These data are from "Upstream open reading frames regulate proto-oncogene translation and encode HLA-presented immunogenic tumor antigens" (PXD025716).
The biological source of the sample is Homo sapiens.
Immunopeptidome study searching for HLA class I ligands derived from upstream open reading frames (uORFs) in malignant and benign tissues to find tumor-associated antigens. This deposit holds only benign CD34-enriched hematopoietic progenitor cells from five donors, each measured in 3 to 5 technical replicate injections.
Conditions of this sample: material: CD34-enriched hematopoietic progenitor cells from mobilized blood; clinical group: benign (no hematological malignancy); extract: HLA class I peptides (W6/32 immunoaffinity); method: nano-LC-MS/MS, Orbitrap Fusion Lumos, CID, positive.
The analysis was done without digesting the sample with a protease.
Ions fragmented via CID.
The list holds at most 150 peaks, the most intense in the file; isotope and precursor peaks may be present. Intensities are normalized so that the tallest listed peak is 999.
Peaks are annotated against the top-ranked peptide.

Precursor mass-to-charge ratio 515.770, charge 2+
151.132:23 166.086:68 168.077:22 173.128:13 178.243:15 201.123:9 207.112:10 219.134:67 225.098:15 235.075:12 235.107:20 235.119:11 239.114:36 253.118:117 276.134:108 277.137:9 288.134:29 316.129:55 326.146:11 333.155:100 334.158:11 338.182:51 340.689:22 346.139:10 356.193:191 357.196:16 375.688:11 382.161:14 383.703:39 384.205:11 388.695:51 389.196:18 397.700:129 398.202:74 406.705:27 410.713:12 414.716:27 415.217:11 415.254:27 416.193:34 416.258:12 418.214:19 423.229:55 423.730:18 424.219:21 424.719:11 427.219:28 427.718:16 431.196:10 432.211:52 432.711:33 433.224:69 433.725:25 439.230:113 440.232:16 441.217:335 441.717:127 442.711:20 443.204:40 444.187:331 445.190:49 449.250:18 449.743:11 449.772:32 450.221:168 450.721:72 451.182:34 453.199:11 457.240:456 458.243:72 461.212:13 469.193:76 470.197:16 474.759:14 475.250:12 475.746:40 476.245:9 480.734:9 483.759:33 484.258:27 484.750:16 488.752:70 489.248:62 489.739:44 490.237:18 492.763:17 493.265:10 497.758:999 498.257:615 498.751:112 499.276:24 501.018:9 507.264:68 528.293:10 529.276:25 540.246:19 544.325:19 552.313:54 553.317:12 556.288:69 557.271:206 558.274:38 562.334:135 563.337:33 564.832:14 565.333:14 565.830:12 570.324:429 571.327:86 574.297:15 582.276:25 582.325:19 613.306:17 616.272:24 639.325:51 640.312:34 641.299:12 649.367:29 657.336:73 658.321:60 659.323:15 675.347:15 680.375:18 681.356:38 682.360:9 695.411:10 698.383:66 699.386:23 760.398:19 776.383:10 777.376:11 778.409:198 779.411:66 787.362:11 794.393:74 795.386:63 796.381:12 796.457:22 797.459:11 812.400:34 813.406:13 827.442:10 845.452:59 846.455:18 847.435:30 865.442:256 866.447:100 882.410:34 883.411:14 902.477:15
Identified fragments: 457.24 (y4); 570.32 (y5); 441.22 (b8-H2O++); 444.19 (b4-NH3); 557.27 (b5-NH3); 356.19 (y3); 450.22 (b8++); 397.70 (b7-H2O++); 441.72 (b8-H2O++ 13C); 439.23 (y4-H2O); 276.13 (FQ internal); 333.16 (b3); 571.33 (y5 13C); 398.20 (b7-H2O++ 13C); 794.39 (b7-H2O); 657.34 (b6-H2O); 450.72 (b8++ 13C); 458.24 (y4 13C); 556.29 (b5-H2O); 219.13 (y2); 698.38 (y6); 658.32 (b6-NH3); 845.45 (y7); 423.23 (y7++); 316.13 (b3-NH3); 552.31 (y5-H2O); 338.18 (y3-H2O); 445.19 (b4-NH3 13C); 443.20 (b4-H2O); 681.36 (y6-NH3); 558.27 (b5-NH3 13C); 239.11 (TH internal); 812.40 (b7); 882.41 (b8-NH3); 406.71 (b7++); 414.72 (y7-NH3++); 699.39 (y6 13C); 340.69 (y6-H2O++); 168.08 (b2-H2O); 423.73 (y7++ 13C); 680.38 (y6-H2O); 846.46 (y7 13C); 357.20 (y3 13C); 440.23 (y4-H2O 13C); 225.10 (HS internal); 574.30 (b5); 659.32 (b6-NH3 13C); 902.48 (y8); 675.35 (b6); 883.41 (b8-NH3 13C); 461.21 (b4); 813.41 (b7 13C); 553.32 (y5-H2O 13C); 334.16 (b3 13C); 326.15 (THS internal); 415.22 (y7-NH3++ 13C); 827.44 (y7-H2O); 201.12 (y2-H2O); 682.36 (y6-NH3 13C); 277.14 (FQ internal 13C)
Peptide call: QGFQLTHSL 99%
Modified residues: none
Calculated mass: 1029.5243 Da
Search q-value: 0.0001
Neutral mass: 1029.525 Da
Looks chimeric with: HPTIISESF (2+, m/z 515.76): 166.09 (y1); 235.12 (b2); 253.12 (y2); 382.16 (y3); 449.25 (b4); 469.19 (y4); 562.33 (b5); 582.28 (y5); 649.37 (b6); 778.41 (b7); 865.44 (b8)